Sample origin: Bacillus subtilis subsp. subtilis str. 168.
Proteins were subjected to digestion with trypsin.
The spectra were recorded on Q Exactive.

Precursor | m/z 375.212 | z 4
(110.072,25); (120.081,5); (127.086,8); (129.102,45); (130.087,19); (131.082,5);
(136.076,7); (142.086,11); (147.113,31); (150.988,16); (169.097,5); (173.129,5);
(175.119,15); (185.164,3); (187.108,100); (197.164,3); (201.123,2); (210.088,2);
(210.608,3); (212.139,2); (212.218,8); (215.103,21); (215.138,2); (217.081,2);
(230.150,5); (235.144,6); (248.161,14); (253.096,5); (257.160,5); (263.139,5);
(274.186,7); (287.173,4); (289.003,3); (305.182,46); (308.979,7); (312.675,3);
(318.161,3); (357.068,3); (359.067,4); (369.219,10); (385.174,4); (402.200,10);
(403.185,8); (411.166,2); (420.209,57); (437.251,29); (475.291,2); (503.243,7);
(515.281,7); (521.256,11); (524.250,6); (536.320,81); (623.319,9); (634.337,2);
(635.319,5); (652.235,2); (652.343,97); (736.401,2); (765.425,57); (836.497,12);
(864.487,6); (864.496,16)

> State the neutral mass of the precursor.
In daltons, 1496.819, from (m/z − 1.00728) × 4.

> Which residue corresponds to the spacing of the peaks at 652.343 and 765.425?
The interval measures 113.082 and matches leucine or isoleucine (L/I), residue mass 113.084.

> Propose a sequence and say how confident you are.
  KLSADHLVITN(+0.98)GTK, confident, 99%

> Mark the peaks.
{"652.343": "b6", "765.425": "b7", "420.209": "y4", "305.182": "y3", "129.102": "y1-H2O", "147.113": "y1", "110.072": "imm H", "130.087": "y1-NH3", "864.496": "b8", "248.161": "y2", "836.497": "a8", "521.256": "y5", "402.200": "y4-H2O", "403.185": "y4-NH3", "515.281": "b5", "503.243": "y5-H2O", "230.150": "y2-H2O", "173.129": "int. LS-CO", "635.319": "b6-NH3", "253.096": "int. DH", "287.173": "y3-H2O", "318.161": "b6-NH3^2", "210.608": "y4^2", "634.337": "y6", "215.138": "int. IT", "201.123": "int. LS", "217.081": "int. TN(+0.98)"}

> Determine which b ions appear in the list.
b5, b6, b7 and b8.

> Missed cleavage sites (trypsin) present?
Cleavage did not occur after K1; the total is 1.

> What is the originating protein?
Phenylalanine--tRNA ligase beta subunit (pheT, P17922), residues 305 to 318.

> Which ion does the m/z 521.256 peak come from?
At m/z 521.256: y5, corresponding to the last 5 residues (TNGTK), charge 1+.